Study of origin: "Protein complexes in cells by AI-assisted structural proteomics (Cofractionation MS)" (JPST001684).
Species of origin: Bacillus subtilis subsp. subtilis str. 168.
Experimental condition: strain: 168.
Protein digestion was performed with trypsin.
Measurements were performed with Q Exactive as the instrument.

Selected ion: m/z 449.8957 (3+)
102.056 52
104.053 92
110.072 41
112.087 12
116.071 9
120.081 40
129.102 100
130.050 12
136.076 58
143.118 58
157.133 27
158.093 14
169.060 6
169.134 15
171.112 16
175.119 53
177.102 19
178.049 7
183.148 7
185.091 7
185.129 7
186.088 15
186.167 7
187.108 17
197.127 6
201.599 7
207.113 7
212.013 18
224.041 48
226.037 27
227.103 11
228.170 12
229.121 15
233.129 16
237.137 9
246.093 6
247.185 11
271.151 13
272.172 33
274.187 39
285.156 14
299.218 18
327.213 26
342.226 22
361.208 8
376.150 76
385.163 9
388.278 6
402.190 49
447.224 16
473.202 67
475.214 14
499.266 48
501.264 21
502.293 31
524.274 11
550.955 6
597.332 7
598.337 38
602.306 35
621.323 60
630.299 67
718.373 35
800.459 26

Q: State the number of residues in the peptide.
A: The peptide is 11 residues long.

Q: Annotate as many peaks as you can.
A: 361.208 -> y3, 524.274 -> y4, 621.323 -> y5, 718.373 -> y6, 246.093 -> b2, 402.190 -> b3, 201.599 -> b3++, 501.264 -> b4, 630.299 -> b5, 129.102 -> y1-H2O, 228.170 -> y2-H2O, 385.163 -> b3-NH3, 602.306 -> a5, 376.150 -> int(PYD), 473.202 -> int(PPYD), 499.266 -> int(NRVE), 102.056 -> imm(E), 104.053 -> imm(M), 112.087 -> imm(R-NH3), 136.076 -> imm(Y)

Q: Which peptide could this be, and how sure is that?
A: MNRVEPPYDVK
Confidence: 0.99
Also possible: none in contention

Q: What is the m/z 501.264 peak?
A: The identity of the m/z 501.264 peak is b4: the first 4 residues (MNRV), charge 1+.

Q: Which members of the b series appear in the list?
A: b2, b3, b4 and b5.

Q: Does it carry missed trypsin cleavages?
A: Yes, 1; the enzyme did not cut after R3.